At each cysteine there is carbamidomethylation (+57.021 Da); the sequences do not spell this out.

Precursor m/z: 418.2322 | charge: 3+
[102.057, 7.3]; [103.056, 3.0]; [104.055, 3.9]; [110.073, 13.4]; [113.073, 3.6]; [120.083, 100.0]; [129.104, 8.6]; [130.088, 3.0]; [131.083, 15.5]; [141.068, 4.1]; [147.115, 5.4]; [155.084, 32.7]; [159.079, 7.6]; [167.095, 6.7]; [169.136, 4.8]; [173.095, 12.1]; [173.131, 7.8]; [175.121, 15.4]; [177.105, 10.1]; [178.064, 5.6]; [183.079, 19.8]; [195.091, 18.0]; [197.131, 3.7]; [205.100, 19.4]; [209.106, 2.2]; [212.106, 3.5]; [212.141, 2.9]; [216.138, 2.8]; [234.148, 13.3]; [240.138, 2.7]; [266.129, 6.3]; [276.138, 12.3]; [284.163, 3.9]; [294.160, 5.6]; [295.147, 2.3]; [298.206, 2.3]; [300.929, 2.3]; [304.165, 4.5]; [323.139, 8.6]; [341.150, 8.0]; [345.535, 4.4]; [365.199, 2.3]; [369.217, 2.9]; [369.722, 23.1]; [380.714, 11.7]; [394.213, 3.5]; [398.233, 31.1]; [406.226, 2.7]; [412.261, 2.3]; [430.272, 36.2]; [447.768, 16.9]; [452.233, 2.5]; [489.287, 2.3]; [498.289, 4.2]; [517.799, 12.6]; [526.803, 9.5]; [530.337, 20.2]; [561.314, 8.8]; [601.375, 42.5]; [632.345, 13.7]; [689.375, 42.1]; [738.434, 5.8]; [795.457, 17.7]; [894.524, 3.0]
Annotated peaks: 102.057 a1, 110.073 imm(H), 173.095 a2, 175.121 y1, 183.079 b2-H2O, 266.129 int GHA, 294.160 int VGH, 304.165 y2, 341.150 b4-H2O, 365.199 int VGHA, 369.722 y6^2, 398.233 y7^2, 447.768 y8^2, 489.287 y9-H2O^2, 498.289 y9^2, 517.799 y10-H2O^2, 526.803 y10^2, 530.337 y4, 601.375 y5, 738.434 y6, 795.457 y7, 894.524 y8
Putative peptide: EAGTVGHALLER
Match probability: 99%
Alternatives: none
PTMs: none; Precursor mass error: +14.0 ppm; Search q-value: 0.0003; From protein: N-acetylglucosamine-6-phosphate deacetylase (nagA, A0A1D2LZL7); Taxon: Brochothrix thermosphacta; Neutral mass: 1251.675 Da; Order taken from the database: E1-A2

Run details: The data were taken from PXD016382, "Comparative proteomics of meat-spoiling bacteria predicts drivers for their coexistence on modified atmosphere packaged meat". Proteolytic enzyme: trypsin. How were the spectra acquired? On Q Exactive HF-X, using HCD.